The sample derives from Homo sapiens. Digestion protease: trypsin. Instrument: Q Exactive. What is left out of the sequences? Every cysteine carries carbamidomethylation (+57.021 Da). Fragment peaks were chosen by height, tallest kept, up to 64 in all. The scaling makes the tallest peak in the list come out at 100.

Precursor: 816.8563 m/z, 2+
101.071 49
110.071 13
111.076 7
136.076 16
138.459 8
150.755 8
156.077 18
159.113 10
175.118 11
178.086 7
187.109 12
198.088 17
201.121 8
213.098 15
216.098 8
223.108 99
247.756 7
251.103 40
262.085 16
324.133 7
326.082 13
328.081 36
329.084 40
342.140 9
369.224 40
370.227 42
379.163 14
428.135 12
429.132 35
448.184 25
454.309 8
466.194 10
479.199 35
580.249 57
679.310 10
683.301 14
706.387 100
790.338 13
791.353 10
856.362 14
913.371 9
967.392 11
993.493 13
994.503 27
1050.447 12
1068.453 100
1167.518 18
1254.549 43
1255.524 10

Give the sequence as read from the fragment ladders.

Precursor: m/z 816.8563; charge: 2+; neutral mass: 1631.698 Da.

The y series is read from the C-terminus and starts from water plus a proton (19.018):
y1 156.077: +137.059 = H
y2 213.098: +57.021 = G
y3 342.140: +129.042 = E
y4 479.199: +137.059 = H
y5 580.249: +101.050 = T
y6 679.310: +99.061 = V
y8 967.392: +288.082 = possibly C(+57.02) + Q
y9 1068.453: +101.061 = T
y10 1167.518: +99.065 = V
y11 1254.549: +87.031 = S
From the last y ion to the intact peptide (MH+): 378.16 = an unresolved gap

Stepping through the b ions from the N-terminus, beginning from a proton (1.007):
b2 251.103: +250.096 = possibly S + Y
b3 379.163: +128.060 = Q
b4 466.194: +87.031 = S

Combined: (250.096 Da)QSVT(288.082 Da)VTHEGH. These steps give only the mass of each gap.

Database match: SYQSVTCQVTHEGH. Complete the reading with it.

Gap 250.096 -> SY (250.095)
Gap 288.082 -> C[Carbamidomethyl]Q (288.089)
Peptide mass: 1631.700 Da (calculated).

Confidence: 99%
Marked peaks:
m/z 1068.453: y9
m/z 223.108: a2
m/z 580.249: y5
m/z 101.071: immonium Q
m/z 1254.549: y11
m/z 251.103: b2
m/z 479.199: y4
m/z 448.184: b4-H2O
m/z 156.077: y1
m/z 1167.518: y10
m/z 198.088: internal-QS-H2O
m/z 262.085: internal-TC
m/z 136.076: immonium Y
m/z 213.098: y2
m/z 683.301: y12-NH3(2+)
m/z 379.163: b3
m/z 110.071: immonium H
m/z 790.338: y7-NH3
m/z 1050.447: y9-H2O
m/z 187.109: internal-SV
m/z 967.392: y8
m/z 159.113: internal-SV-CO
m/z 679.310: y6
m/z 466.194: b4
m/z 342.140: y3
m/z 216.098: internal-QS
m/z 201.121: internal-VT
m/z 324.133: y3-H2O